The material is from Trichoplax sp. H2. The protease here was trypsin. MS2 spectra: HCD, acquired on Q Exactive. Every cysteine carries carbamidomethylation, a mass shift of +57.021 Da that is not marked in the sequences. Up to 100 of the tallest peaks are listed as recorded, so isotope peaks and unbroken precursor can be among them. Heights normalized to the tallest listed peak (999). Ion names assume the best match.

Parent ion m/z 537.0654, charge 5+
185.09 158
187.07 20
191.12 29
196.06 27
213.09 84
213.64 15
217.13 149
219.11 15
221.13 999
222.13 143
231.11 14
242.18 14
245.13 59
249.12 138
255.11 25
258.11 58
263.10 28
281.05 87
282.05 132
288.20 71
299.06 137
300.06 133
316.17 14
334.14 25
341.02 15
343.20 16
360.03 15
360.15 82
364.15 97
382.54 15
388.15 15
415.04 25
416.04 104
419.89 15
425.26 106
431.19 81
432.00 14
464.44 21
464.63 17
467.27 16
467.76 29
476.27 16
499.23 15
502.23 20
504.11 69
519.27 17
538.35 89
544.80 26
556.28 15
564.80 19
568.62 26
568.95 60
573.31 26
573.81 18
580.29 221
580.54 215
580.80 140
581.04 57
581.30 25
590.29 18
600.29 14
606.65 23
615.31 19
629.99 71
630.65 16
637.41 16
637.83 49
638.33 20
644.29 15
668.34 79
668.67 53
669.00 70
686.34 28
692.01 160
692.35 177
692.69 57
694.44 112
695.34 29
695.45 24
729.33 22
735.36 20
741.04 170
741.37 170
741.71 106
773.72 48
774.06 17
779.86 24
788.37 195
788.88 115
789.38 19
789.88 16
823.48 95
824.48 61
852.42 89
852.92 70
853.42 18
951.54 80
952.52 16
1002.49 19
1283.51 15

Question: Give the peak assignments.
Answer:
m/z 288.20: y2 +IR
m/z 425.26: y3 +H
m/z 637.41: y5 +VI
m/z 694.44: y6 +G
m/z 823.48: y7 +E
m/z 951.54: y8 +Q
m/z 476.27: y8²⁺
m/z 544.80: y9²⁺ +H
m/z 573.31: y10²⁺ +G
m/z 382.54: y10³⁺
m/z 637.83: y11²⁺ +E
m/z 695.34: y12²⁺ +D
m/z 788.37: y14²⁺ +GE
m/z 852.42: y15²⁺ +K
m/z 568.62: y15³⁺
m/z 629.99: y17³⁺ +AL
m/z 668.34: y18³⁺ +D
m/z 692.01: y19³⁺ +A
m/z 741.04: y20³⁺ +F
m/z 464.44: y21⁵⁺ +P
m/z 249.12: b2 +TF
m/z 364.15: b3 +D
m/z 467.27: y8-H2O²⁺
m/z 467.76: y8-NH3²⁺
m/z 564.80: y10-NH3²⁺
m/z 686.34: y12-H2O²⁺
m/z 779.86: y14-NH3²⁺
m/z 231.11: b2-H2O
m/z 221.13: a2
m/z 185.09: int. DP-CO
m/z 187.07: int. AD
m/z 191.12: int. FA-CO
m/z 213.09: int. DP
m/z 217.13: int. PF-CO
m/z 219.11: int. FA
m/z 242.18: int. LK
m/z 245.13: int. PF
m/z 258.11: int. QE
m/z 263.10: int. FD
m/z 316.17: int. PFA
m/z 334.14: int. FAD
m/z 360.15: int. FDP
m/z 431.19: int. DPFA
m/z 502.23: int. PFADA
m/z 615.31: int. PFADAL
m/z 222.13: a2 13C
m/z 464.63: y21⁵⁺ 13C
m/z 573.81: y10²⁺ 13C
m/z 638.33: y11²⁺ 13C
m/z 668.67: y18³⁺ 13C
m/z 669.00: y18³⁺ 13C2
m/z 692.35: y19³⁺ 13C
m/z 692.69: y19³⁺ 13C2
m/z 695.45: y6 13C
m/z 741.37: y20³⁺ 13C
m/z 741.71: y20³⁺ 13C2
m/z 788.88: y14²⁺ 13C
m/z 789.38: y14²⁺ 13C2
m/z 789.88: y14²⁺ 13C3
m/z 824.48: y7 13C
m/z 852.92: y15²⁺ 13C
m/z 853.42: y15²⁺ 13C2

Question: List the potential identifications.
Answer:
- TFDPFADALKGEDEGHQEGVIHIR 0.99